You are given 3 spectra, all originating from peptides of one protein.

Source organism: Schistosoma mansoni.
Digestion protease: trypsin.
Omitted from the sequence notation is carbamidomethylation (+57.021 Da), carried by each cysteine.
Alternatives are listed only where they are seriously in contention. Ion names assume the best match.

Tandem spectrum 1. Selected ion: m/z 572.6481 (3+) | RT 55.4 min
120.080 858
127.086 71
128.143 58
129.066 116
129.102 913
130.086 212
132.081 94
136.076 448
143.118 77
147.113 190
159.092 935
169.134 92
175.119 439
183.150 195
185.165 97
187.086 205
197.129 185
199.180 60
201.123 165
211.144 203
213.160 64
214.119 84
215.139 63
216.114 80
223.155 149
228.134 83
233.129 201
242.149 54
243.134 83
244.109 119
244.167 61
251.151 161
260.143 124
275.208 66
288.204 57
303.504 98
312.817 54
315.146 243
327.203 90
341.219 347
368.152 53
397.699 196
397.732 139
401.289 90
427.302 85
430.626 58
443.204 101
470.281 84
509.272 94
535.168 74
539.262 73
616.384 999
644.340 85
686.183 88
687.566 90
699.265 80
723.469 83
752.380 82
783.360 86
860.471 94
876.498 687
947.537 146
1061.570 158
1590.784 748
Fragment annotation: y1 (147.11) | y2 (275.21) | y5 (616.38) | y7 (876.50) | y8 (947.54) | y9 (1061.57) | b2 (129.07) | b3 (315.15) | b4 (443.20) | y1-H2O (129.10) | y1-NH3 (130.09) | b5-NH3 (539.26) | b7-NH3 (752.38) | int(IVN) (327.20) | int(QIV) (341.22) | int(PLMK) (470.28) | immonium Y (136.08) | immonium W (159.09)
First choice: AGWQIVNAPYPLMKK
Probability correct: 0.99
Also possible: none

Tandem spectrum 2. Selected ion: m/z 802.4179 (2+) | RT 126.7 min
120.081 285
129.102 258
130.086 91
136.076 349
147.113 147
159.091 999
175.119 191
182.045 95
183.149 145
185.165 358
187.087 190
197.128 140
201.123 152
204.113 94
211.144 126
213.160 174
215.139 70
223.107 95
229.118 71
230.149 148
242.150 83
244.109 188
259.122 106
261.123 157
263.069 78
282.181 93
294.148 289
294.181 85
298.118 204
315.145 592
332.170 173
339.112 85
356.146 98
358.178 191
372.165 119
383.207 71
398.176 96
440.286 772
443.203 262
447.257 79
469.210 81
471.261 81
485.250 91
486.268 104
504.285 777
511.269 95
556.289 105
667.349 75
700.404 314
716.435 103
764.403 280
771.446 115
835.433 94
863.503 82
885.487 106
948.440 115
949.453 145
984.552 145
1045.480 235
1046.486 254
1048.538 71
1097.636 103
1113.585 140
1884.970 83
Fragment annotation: y1 (147.11) | y2 (294.15) | y4 (504.29) | y5 (667.35) | y6 (764.40) | y7 (835.43) | y9 (1048.54) | b3 (315.15) | b4 (443.20) | b5 (556.29) | y1-H2O (129.10) | y1-NH3 (130.09) | y2-CH4SO (230.15) | y4-CH4SO (440.29) | y6-CH4SO (700.40) | y8-CH4SO (885.49) | y9-CH4SO (984.55) | y10-CH4SO (1097.64) | int(PYP) (358.18) | int(GWQ) (372.17) | int(PYPL) (471.26) | int(GWQI) (485.25) | immonium Y (136.08) | immonium W (159.09)
First choice: AGWQIVNAPYPLM[Oxidation]K
Probability correct: 0.99
Also possible: none

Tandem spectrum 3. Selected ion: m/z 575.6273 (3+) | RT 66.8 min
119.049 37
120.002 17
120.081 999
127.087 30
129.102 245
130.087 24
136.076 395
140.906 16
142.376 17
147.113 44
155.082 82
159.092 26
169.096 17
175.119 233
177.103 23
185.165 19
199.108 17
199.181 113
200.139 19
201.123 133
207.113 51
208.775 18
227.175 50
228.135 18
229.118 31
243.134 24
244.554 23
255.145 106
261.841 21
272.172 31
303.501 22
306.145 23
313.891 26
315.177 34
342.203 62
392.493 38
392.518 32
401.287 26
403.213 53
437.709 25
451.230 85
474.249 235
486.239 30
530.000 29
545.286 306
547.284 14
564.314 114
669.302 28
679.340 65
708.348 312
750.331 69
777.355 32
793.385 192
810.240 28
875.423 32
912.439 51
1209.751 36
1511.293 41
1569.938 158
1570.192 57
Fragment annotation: y1 (175.12) | y2 (272.17) | y3 (403.21) | y4 (474.25) | y5 (545.29) | y6 (708.35) | y8 (912.44) | b2 (227.18) | b3 (342.20) | y2-NH3 (255.15) | a2 (199.18) | int(LD-CO) (201.12) | int(LD) (229.12) | int(IE) (243.13) | int(YAA) (306.15) | immonium F (120.08) | immonium Y (136.08)
First choice: LLDIETQGFYAAMPR
Probability correct: 0.99
Also possible: none

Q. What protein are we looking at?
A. Glycine amidinotransferase (A0A3Q0KNU0).

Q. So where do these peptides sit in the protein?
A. LLDIETQGFYAAMPR (140-154), AGWQIVNAPYPLMK (317-330), AGWQIVNAPYPLMKK (317-331).

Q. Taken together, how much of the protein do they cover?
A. 30 of 416 residues covered (7%).